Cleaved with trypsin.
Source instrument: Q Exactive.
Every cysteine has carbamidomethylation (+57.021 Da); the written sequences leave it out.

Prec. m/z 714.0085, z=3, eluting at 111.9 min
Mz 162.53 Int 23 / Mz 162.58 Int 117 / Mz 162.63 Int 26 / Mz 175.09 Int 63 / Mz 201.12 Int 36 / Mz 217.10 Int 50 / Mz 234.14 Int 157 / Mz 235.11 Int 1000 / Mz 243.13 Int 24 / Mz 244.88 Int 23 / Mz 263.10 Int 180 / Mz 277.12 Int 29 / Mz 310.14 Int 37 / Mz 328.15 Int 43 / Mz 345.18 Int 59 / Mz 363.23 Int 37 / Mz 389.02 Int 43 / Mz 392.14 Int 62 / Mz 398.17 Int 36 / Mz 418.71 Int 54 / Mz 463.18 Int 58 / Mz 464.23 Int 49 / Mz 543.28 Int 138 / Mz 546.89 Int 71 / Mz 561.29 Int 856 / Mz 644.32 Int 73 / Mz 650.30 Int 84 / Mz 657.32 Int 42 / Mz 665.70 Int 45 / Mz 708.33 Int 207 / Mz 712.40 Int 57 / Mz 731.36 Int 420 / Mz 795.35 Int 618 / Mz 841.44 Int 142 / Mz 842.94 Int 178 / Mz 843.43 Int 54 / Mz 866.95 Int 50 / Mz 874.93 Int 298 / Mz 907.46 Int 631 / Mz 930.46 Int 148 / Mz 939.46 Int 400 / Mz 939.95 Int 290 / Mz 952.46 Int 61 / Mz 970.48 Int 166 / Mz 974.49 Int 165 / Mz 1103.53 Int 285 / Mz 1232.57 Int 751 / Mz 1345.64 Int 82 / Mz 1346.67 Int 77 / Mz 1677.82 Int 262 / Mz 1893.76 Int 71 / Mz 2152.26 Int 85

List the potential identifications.
DFEALRLEEEISM[Oxidation]PTESK
P(correct): 99%

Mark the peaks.
y2 (234.14), y4 (464.23), y5 (561.29), y6 (708.33), y7 (795.35), y14 (1677.82), y15(2+) (874.93), y16(2+) (939.46), b2 (263.10), b3 (392.14), b4 (463.18), b8 (974.49), b9 (1103.53), b10 (1232.57), b11 (1345.64), y3-H2O (345.18), y5-H2O (543.28), y6-CH4SO (644.32), y15-CH4SO(2+) (842.94), y16-CH4SO(2+) (907.46), y16-H2O(2+) (930.46), a2 (235.11), internal IS (201.12), internal LE (243.13), internal FE (277.12), internal PTE-H2O (310.14), internal PTE (328.15)

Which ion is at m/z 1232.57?
For m/z 1232.57, the assignment is b10: the first 10 residues (DFEALRLEEE), charge 1+.

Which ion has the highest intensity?
Ion a2 is the peak at m/z 235.11: the first 2 residues (DF), charge 1+, minus CO.

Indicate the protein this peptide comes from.
LOW QUALITY PROTEIN: microtubule-associated protein 1A-like (LOC113106275, A0A6P6PRR7, Carassius auratus), residues 740 to 757.